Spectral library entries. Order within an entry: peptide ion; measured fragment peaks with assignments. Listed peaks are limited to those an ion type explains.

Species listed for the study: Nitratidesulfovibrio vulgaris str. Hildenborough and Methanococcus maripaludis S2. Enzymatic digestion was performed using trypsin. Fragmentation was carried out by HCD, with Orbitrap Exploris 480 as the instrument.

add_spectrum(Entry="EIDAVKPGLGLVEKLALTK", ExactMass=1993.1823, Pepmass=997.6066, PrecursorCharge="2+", msms={129.103: (550, "y1-H2O"), 147.114: (103, "y1"), 215.140: (126, "a2"), 228.171: (54, "VK internal"), 243.137: (56, "b2"), 286.142: (72, "DAV internal"), 340.154: (104, "b3-H2O"), 358.165: (142, "b3"), 361.248: (66, "y3"), 401.204: (65, "a4"), 411.190: (243, "b4-H2O"), 429.200: (618, "b4"), 432.287: (103, "y4"), 482.265: (51, "b10-NH3++"), 500.273: (164, "a5"), 510.263: (66, "b5-H2O"), 528.269: (362, "b5"), 545.371: (57, "y5"), 656.367: (53, "b6"), 669.927: (63, "y13++"), 673.469: (63, "y6"), 733.971: (257, "y14++"), 802.514: (52, "y7"), 819.025: (135, "y16++"), 876.532: (56, "y17++"), 988.615: (241, "p-H2O++"), 989.099: (371, "p-NH3++"), 1071.688: (86, "y10"), 1320.849: (60, "y13-H2O"), 1338.843: (999, "y13"), 1466.943: (164, "y14")})
Confidence: firm

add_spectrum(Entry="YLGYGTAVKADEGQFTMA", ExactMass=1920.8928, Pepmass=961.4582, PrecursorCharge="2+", msms={104.053: (318, "Imm-M"), 120.081: (452, "Imm-F"), 136.076: (701, "Imm-Y"), 186.089: (102, "GQ internal"), 205.101: (340, "TM-CO internal"), 221.096: (554, "y2"), 231.114: (119, "FT-H2O internal"), 233.096: (366, "TM internal"), 249.125: (156, "FT internal"), 249.160: (999, "a2"), 277.156: (569, "b2"), 322.144: (194, "y3"), 334.178: (579, "b3"), 637.299: (105, "b6-H2O"), 708.340: (153, "b7-H2O"), 713.345: (128, "y14++"), 726.349: (140, "b7"), 727.356: (244, "b14++"), 807.412: (223, "b8-H2O"), 825.417: (202, "b8"), 842.409: (186, "b16-H2O++"), 851.415: (105, "b16++"), 1024.553: (119, "b10"), 1097.499: (236, "y10"), 1139.577: (193, "b11"), 1196.564: (115, "y11"), 1267.602: (137, "y12"), 1268.615: (193, "b12"), 1325.633: (175, "b13"), 1407.666: (169, "y14-H2O"), 1425.674: (318, "y14"), 1453.706: (331, "b14"), 1600.776: (104, "b15"), 1645.761: (127, "y16")})
Confidence: firm

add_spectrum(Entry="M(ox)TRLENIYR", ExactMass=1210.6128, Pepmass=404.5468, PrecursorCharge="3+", msms={102.055: (344, "Imm-E"), 104.053: (205, "Imm-M"), 136.076: (305, "Imm-Y"), 158.093: (108, "y1-NH3"), 175.120: (698, "y1"), 321.158: (148, "y2-NH3"), 338.184: (999, "y2"), 398.870: (117, "p-NH3+++"), 451.269: (276, "y3"), 473.757: (143, "y7-NH3++"), 482.274: (334, "y7++"), 523.794: (216, "y8-H2O++"), 532.800: (303, "y8++"), 548.286: (240, "y4-NH3"), 565.314: (348, "y4"), 647.324: (96, "b5"), 694.344: (334, "y5"), 761.361: (153, "b6")})
Confidence: firm

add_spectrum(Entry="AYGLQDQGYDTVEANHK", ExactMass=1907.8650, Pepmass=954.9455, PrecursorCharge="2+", msms={101.071: (105, "Imm-Q"), 110.072: (90, "Imm-H"), 136.076: (137, "Imm-Y"), 143.118: (123, "GL-CO internal"), 147.113: (68, "y1"), 171.113: (117, "GL internal"), 207.114: (292, "a2"), 235.109: (256, "b2"), 242.151: (73, "LQ internal"), 244.094: (154, "QD internal"), 266.162: (61, "y2-H2O"), 284.173: (205, "y2"), 292.130: (999, "b3"), 299.172: (136, "GLQ internal"), 372.153: (83, "QDQ internal"), 377.220: (360, "a4"), 398.217: (219, "y3"), 405.215: (266, "b4"), 414.199: (160, "GLQD internal"), 462.237: (70, "YGLQ internal"), 469.253: (339, "y4"), 533.274: (136, "b5"), 580.286: (70, "y5-H2O"), 598.296: (459, "y5"), 630.291: (62, "b6-H2O"), 648.304: (195, "b6"), 697.367: (166, "y6"), 743.835: (126, "y13-H2O++"), 744.331: (289, "y13-NH3++"), 752.839: (139, "y13++"), 776.361: (89, "b7"), 798.416: (334, "y7"), 809.378: (109, "y14++"), 829.382: (91, "y15-NH3++"), 833.375: (64, "b8"), 837.895: (291, "y15++"), 838.395: (332, "y15++ isotope"), 896.416: (71, "y8-NH3"), 913.442: (402, "y8"), 919.425: (68, "y16++"), 919.927: (124, "y16++ isotope"), 945.944: (112, "p-H2O++"), 946.437: (246, "p-NH3++"), 1059.475: (62, "y9-NH3"), 1076.504: (244, "y9"), 1115.511: (84, "y10-H2O"), 1116.505: (149, "y10-NH3"), 1133.526: (882, "y10"), 1243.569: (69, "y11-H2O"), 1244.565: (314, "y11-NH3"), 1261.588: (251, "y11"), 1358.594: (74, "y12-H2O"), 1359.591: (150, "y12-NH3"), 1376.615: (637, "y12"), 1487.649: (221, "y13-NH3"), 1504.666: (192, "y13")})
Confidence: firm